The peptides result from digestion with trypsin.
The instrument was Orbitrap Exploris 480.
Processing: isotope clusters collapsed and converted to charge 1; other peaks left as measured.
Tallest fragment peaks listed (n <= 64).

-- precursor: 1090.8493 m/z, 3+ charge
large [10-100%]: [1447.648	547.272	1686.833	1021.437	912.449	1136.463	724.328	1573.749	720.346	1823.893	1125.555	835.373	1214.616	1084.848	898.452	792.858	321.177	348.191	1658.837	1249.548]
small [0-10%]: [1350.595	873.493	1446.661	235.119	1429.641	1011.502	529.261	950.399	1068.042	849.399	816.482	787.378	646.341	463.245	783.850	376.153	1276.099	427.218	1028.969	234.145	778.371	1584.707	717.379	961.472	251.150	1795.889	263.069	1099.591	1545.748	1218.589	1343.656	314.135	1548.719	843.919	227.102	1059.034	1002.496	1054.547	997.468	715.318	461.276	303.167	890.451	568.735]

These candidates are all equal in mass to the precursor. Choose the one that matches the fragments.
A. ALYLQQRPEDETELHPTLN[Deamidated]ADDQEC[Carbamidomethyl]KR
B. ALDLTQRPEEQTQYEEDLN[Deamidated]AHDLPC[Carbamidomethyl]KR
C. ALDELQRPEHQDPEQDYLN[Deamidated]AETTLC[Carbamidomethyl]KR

Best fit: A

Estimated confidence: very high, 99%
Fragment matches: y3 at 463.245; y5 at 720.346; y6 at 835.373; y7 at 950.399; y8 at 1021.437; y9 at 1136.463; y9^2 at 568.735; y10 at 1249.548; y11 at 1350.595; y12 at 1447.648; y12^2 at 724.328; y13 at 1584.707; y13^2 at 792.858; y14^2 at 849.399; y17^2 at 1028.969; b3 at 348.191; b4 at 461.276; b7 at 873.493; b9 at 1099.591; b10 at 1214.616; b11 at 1343.656; b13 at 1573.749; b13^2 at 787.378; b14 at 1686.833; b14^2 at 843.919; b15 at 1823.893; b15^2 at 912.449; b17^2 at 1011.502; b18^2 at 1068.042; b19^2 at 1125.555; b21^2 at 1218.589; b22^2 at 1276.099; b26^2 at 1548.719; y12-H2O at 1429.641; y12-H2O^2 at 715.318; y13-H2O^2 at 783.850; b13-H2O^2 at 778.371; b17-H2O^2 at 1002.496; b18-H2O^2 at 1059.034; a13 at 1545.748; a14 at 1658.837; a15 at 1795.889; p-H2O^3 at 1084.848; internal PE at 227.102; internal HP at 235.119; internal LH at 251.150; internal PTLN[Deamidated] at 427.218